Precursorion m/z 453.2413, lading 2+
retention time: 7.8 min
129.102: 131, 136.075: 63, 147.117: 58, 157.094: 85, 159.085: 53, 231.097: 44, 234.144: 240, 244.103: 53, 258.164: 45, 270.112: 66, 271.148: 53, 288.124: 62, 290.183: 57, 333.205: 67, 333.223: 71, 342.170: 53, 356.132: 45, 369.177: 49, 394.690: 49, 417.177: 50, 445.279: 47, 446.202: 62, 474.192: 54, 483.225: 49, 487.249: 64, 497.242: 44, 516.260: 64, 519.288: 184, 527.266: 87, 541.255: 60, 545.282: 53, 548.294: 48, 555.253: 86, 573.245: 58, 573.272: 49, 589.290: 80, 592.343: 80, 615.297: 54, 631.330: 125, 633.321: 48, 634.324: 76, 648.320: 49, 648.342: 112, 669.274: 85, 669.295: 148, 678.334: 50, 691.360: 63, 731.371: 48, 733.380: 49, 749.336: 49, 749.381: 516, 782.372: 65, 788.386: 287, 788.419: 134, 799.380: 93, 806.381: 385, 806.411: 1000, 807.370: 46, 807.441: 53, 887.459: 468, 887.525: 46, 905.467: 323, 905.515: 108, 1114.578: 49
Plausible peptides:
- VGTEWVSK, near certain, 99%
Elemental formula: C41H64N10O13
Intensity explained: 45%
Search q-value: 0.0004
Residues whose order the peaks leave open: S7-K8
Matched peaks:
129.102,a2
157.094,b2
234.144,y2
369.177,b4-H2O
417.177,internal TEW
519.288,y4
555.253,b5-H2O
573.272,b5
648.342,y5
731.371,y6-H2O
749.381,y6
788.386,y7-H2O
806.411,y7
905.467,precursor

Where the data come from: The material is from Strongyloides stercoralis. Experimental condition: material: infective third-stage larvae (iL3); time: 3 days agar plate culture; extract: RapiGest SF in TEAB lysate, tryptic digest. Digested with trypsin. These spectra were measured on TripleTOF 5600.